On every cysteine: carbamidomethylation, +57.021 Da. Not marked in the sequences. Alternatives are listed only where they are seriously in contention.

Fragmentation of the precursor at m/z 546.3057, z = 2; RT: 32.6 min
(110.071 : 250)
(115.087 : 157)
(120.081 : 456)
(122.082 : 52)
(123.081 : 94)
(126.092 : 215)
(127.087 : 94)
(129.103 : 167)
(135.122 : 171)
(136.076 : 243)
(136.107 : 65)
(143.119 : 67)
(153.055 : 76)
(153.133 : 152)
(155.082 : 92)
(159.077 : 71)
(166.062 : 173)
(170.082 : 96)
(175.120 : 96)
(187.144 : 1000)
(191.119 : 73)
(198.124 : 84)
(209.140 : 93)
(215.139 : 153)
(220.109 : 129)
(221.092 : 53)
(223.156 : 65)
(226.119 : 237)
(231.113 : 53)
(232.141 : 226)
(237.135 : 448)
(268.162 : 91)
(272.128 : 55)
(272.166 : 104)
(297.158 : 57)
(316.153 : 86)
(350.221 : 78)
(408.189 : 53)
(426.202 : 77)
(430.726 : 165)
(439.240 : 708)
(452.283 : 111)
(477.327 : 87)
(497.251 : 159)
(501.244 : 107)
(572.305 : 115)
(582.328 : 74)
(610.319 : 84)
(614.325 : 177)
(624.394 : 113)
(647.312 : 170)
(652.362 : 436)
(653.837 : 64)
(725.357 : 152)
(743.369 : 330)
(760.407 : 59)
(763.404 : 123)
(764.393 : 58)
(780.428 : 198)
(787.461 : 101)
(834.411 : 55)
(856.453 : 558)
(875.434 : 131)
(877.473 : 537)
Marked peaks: 153.133 [y1 +K[Label:13C(6)]] | 268.162 [y2 +D] | 452.283 [y4 +AL] | 652.362 [y6 +AE] | 780.428 [y7 +Q] | 877.473 [y8 +P] | 439.240 [y8²⁺] | 215.139 [b2 +TL] | 135.122 [y1-H2O] | 136.107 [y1-NH3] | 430.726 [y8-NH3²⁺] | 187.144 [a2] | 297.158 [internal PQA] | 426.202 [internal PQAE] | 610.319 [internal PQAEAL]
Candidates:
1. TLPQAEALDK[Label:13C(6)] | very strong, 99%
PTMs: a heavy SILAC label on K10
Formula: C41[13C]6H80N12O17
Calculated mass: 1090.5966 Da
Mass error: +0.3 ppm
Bonds covered: 6 of 9
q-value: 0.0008
Protein's organism: Mus musculus
Measured neutral mass: 1090.597 Da

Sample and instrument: Species of origin: Mus musculus. Experimental condition: material: liver; genotype: Acsf3 knockdown (sh-Acsf3); time: 21 hour; extract: anti-malonyl-lysine antibody enrichment; spike-in: heavy SILAC liver reference mix. Protease: trypsin. The instrument was Orbitrap Exploris 480, and the fragmentation method was HCD.